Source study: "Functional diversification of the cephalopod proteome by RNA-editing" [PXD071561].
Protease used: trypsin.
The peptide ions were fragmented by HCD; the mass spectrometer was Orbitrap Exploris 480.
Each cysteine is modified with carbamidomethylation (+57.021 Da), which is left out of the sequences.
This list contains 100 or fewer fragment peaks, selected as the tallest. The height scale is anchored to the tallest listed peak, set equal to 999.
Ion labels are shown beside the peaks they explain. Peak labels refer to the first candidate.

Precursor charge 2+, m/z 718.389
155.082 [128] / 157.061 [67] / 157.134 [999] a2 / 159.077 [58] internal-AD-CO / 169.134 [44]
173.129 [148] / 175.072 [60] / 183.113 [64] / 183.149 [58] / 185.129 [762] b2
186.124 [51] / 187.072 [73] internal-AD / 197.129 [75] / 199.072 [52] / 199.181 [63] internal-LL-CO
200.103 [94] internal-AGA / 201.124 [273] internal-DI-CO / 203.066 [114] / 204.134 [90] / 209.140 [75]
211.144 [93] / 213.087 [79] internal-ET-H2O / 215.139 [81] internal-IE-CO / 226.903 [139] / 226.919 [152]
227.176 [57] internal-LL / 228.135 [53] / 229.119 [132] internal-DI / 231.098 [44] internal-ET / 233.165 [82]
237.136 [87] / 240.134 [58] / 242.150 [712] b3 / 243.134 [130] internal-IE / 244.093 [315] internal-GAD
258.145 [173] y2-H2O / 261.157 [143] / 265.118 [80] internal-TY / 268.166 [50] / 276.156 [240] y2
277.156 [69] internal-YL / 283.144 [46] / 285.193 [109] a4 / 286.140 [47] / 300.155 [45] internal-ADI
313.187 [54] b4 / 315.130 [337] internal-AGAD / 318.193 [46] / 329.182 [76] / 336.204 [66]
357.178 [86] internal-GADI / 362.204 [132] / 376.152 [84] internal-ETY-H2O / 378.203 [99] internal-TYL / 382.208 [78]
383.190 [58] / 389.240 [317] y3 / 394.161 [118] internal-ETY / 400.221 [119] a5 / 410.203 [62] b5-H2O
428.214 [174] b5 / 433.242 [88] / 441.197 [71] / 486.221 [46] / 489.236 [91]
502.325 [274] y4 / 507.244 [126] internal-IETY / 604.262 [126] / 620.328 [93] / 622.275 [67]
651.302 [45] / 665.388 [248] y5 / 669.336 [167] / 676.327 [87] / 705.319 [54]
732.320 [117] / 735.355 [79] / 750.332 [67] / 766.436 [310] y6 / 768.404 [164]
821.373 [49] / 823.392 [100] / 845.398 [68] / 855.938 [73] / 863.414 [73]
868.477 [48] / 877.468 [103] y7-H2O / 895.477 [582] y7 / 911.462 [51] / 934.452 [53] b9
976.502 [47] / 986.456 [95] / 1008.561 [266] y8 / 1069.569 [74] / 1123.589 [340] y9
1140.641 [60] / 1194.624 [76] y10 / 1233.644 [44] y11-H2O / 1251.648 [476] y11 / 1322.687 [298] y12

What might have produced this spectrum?
IAGADIETYLLEK
Match confidence: 0.99
Other contenders: -

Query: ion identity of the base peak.
At m/z 157.134: a2, corresponding to the first 2 residues (IA), charge 1+, minus CO.

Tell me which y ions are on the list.
y2, y3, y4, y5, y6, y7, y8, y9, y10, y11 and y12.

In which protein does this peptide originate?
Myosin heavy chain isoform C (MYH, G4V4Y8), residues 263 to 275 (shared; other genes: 2).

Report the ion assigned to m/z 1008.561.
That peak, m/z 1008.561, is y8: the last 8 residues (IETYLLEK), charge 1+.